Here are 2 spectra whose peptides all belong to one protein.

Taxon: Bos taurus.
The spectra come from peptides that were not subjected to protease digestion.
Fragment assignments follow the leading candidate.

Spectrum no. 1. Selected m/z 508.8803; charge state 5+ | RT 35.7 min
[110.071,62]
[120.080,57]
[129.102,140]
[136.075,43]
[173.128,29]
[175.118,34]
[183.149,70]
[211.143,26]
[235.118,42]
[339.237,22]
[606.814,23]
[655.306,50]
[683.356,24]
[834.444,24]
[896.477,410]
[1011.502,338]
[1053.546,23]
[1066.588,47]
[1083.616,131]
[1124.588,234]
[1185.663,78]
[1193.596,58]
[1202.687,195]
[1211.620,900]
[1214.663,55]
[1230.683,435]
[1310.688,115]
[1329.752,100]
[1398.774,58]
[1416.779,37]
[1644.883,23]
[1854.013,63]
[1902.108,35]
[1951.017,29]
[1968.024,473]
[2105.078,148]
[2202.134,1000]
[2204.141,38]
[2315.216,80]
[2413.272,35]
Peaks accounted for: {"y1": 175.118, "y6": 683.356, "y8": 896.477, "y9": 1011.502, "y10": 1124.588, "y11": 1211.620, "y12": 1310.688, "y17": 1968.024, "y18": 2105.078, "y19": 2202.134, "y20": 2315.216, "b3": 339.237, "b9": 1083.616, "b10": 1230.683, "b11": 1329.752, "b12": 1416.779, "b14": 1644.883, "b9-NH3": 1066.588, "b12-H2O": 1398.774, "a10": 1202.687, "int. PL-CO": 183.149, "int. PL": 211.143, "int. PH": 235.118, "imm H": 110.071, "imm F": 120.080}
Leading candidate: KPLPHPRAWFVSLDGRSNAHVR
Confidence in the match: confident

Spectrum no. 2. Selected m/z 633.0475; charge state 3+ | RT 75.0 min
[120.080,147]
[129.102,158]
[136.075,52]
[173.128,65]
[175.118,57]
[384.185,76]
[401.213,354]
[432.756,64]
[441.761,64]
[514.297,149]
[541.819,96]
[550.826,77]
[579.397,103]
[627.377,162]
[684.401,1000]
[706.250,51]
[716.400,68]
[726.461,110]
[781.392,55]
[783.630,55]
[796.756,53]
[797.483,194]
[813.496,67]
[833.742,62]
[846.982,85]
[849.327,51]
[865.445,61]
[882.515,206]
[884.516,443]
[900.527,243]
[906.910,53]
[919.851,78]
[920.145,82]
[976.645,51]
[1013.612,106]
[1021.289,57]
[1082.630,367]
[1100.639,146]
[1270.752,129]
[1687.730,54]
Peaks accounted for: {"y1": 175.118, "y3": 401.213, "y4": 514.297, "y5": 627.377, "y6": 684.401, "y7": 797.483, "y8": 884.516, "b5": 579.397, "b6": 726.461, "b7": 813.496, "b8": 900.527, "b9": 1013.612, "b10": 1100.639, "b10^2": 550.826, "b12": 1270.752, "y3-NH3": 384.185, "b8-H2O": 882.515, "b8-H2O^2": 441.761, "b10-H2O": 1082.630, "b10-H2O^2": 541.819, "imm F": 120.080}
Leading candidate: IRLPVFSSLSLGLLPER
Confidence in the match: confident

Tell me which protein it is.
Family with sequence similarity 171 member A1 (FAM171A1, F1MJA5).

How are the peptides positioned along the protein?
IRLPVFSSLSLGLLPER (105-121), KPLPHPRAWFVSLDGRSNAHVR (706-727).

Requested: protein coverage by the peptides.
Together they cover 39 out of 897 residues (4%).